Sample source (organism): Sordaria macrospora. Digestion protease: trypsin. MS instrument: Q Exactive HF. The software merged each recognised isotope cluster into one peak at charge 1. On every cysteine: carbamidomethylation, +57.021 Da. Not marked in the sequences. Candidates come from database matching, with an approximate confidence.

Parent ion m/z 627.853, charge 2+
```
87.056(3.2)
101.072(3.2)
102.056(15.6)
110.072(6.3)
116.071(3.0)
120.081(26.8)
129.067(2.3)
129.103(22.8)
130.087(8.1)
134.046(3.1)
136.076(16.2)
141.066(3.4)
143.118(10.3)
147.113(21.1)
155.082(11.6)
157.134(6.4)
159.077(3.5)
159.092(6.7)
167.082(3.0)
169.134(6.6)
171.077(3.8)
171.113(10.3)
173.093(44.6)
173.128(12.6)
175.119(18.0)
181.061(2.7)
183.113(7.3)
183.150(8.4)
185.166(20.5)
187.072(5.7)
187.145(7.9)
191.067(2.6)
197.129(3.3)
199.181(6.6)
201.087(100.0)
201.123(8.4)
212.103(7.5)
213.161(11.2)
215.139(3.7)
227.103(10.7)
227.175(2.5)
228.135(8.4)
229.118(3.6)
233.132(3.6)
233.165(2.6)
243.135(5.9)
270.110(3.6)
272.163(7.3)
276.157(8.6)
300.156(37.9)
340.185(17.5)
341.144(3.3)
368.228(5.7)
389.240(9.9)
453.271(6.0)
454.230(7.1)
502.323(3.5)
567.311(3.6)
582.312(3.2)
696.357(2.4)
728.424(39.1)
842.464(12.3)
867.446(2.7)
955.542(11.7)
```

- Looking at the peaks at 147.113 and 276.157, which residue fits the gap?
  Delta = 129.044; match: glutamate (E) (residue mass 129.043).

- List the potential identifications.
  AEVLNPEIIEK
ID confidence: very strong, 99%

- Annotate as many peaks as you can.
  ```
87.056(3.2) imm. N
101.072(3.2) none
102.056(15.6) imm. E
110.072(6.3) none
116.071(3.0) none
120.081(26.8) none
129.067(2.3) none
129.103(22.8) y1-H2O
130.087(8.1) y1-NH3
134.046(3.1) none
136.076(16.2) none
141.066(3.4) none
143.118(10.3) none
147.113(21.1) y1
155.082(11.6) none
157.134(6.4) none
159.077(3.5) none
159.092(6.7) none
167.082(3.0) none
169.134(6.6) none
171.077(3.8) none
171.113(10.3) none
173.093(44.6) a2
173.128(12.6) none
175.119(18.0) none
181.061(2.7) none
183.113(7.3) none
183.150(8.4) none
185.166(20.5) VL-CO internal
187.072(5.7) none
187.145(7.9) none
191.067(2.6) none
197.129(3.3) none
199.181(6.6) II-CO internal
201.087(100.0) b2
201.123(8.4) EV-CO internal
212.103(7.5) NP internal
213.161(11.2) VL internal
215.139(3.7) EI-CO internal
227.103(10.7) PE internal
227.175(2.5) II internal
228.135(8.4) LN internal
229.118(3.6) EV internal
233.132(3.6) none
233.165(2.6) none
243.135(5.9) EI internal
270.110(3.6) none
272.163(7.3) a3
276.157(8.6) y2
300.156(37.9) b3
340.185(17.5) PEI internal
341.144(3.3) NPE internal
368.228(5.7) none
389.240(9.9) y3
453.271(6.0) PEII internal
454.230(7.1) LNPE internal
502.323(3.5) y4
567.311(3.6) none
582.312(3.2) PEIIE internal
696.357(2.4) none
728.424(39.1) y6
842.464(12.3) y7
867.446(2.7) none
955.542(11.7) y8
```

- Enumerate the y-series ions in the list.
  y1, y2, y3, y4, y6, y7 and y8.

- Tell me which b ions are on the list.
  b2 and b3.

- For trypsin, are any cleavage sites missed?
  It has none.

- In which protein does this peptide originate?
  Tyrosine--tRNA ligase (SMACR_05150, A0A8S8ZM13), residues 37 to 47.